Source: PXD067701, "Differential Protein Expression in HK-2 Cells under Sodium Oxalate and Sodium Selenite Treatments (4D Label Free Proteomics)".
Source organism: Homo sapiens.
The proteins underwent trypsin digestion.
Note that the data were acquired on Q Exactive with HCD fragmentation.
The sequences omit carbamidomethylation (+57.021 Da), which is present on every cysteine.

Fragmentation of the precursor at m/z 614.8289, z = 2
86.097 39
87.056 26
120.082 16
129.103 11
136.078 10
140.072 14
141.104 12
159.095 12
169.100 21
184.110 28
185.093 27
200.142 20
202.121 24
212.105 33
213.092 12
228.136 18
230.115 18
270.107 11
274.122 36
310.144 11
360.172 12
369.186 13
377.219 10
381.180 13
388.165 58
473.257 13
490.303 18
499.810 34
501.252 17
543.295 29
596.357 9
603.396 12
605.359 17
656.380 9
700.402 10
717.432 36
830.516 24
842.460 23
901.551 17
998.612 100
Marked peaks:
y5	543.295
y6	656.380
y7	842.460
b3-H2O	270.107
L/I immonium	86.097
Sequence: DATVWIPSPSR 65%
Precursor neutral mass: 1227.643 Da